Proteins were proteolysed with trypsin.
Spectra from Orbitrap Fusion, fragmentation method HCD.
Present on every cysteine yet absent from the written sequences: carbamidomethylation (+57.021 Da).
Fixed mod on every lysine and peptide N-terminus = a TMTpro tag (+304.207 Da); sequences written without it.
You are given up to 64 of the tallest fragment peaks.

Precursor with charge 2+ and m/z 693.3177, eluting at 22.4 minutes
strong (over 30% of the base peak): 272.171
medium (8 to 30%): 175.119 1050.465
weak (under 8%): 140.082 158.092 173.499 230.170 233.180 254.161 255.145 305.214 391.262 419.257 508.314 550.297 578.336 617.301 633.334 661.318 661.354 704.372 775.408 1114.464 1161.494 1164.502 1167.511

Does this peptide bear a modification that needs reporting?
Yes, record oxidation on M3.

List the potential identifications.
* NMM[Oxidation]AACDPR (confidence 0.98)

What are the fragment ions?
175.119 → y1+
272.171 → y2+
419.257 → b1+
550.297 → b2+
1114.464 → b7+
158.092 → y1-NH3+
254.161 → y2-H2O+
255.145 → y2-NH3+
633.334 → b3-CH4SO+
704.372 → b4-CH4SO+
775.408 → b5-CH4SO+
1050.465 → b7-CH4SO+
391.262 → a1+
661.318 → precursor-CH4SO++
305.214 → intact tag

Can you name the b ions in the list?
b1, b2 and b7.

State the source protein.
Tubulin beta-3 chain (Tubb3, Q4QRB4), residues 298 to 306 (not unique: other genes encoding it, 8).

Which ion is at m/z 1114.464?
The m/z 1114.464 peak is b7+, meaning the first 7 residues (NMMAACD), charge 1+.

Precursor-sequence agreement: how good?
The calculated m/z comes out at 693.3184, for an error of -1.0 ppm.